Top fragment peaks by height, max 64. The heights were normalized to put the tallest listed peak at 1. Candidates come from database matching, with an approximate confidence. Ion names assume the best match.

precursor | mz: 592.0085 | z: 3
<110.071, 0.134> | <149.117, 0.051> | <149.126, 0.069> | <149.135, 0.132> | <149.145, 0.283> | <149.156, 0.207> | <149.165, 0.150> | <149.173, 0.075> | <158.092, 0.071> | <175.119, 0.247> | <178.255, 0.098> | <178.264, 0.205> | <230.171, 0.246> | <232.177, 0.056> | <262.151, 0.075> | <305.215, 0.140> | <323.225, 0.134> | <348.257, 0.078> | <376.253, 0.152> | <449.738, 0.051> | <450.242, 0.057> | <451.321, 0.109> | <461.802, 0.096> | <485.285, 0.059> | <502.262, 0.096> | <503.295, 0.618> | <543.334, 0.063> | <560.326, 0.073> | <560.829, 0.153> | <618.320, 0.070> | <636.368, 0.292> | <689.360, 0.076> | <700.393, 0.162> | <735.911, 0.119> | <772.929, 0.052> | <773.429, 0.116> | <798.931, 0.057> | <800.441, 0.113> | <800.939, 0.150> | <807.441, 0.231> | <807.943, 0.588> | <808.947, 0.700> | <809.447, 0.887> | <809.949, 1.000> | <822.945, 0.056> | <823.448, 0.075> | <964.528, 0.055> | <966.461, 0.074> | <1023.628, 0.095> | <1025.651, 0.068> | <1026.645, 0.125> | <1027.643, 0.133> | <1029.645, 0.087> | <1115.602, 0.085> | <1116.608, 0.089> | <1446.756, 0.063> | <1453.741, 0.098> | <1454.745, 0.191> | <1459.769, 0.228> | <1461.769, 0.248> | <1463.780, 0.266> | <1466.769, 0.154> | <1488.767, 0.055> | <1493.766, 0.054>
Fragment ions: {"y_1 +R": 175.12, "y_2 +S": 262.15, "y_4 +QI": 503.30, "y_5 +D": 618.32, "y_6 +A": 689.36, "y_8 +NY": 966.46, "b_1 +(+304.21)-A": 376.25, "b_3++ +K(+304.21)N": 461.80, "b_4++ +Y": 543.33, "b_6++ +AD": 636.37, "b_7++ +Q": 700.39, "y_1-NH3": 158.09, "y_4-H2O": 485.29, "a_1": 348.26, "cleaved tag": 305.22}
Peptide: (+304.21)-AK(+304.21)NYADQISR [almost certain, 99%]
PTMs: a TMTpro tag on the N-terminus and a TMTpro tag on K2
Calculated mass: 1773.0030 Da
Observed mass: 1773.004 Da

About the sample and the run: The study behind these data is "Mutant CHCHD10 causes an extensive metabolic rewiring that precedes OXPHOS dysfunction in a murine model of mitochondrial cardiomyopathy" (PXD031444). The specimen is from Mus musculus. Conditions of this sample: material: heart. enzyme=trypsin. Measured on Orbitrap Fusion Lumos (HCD).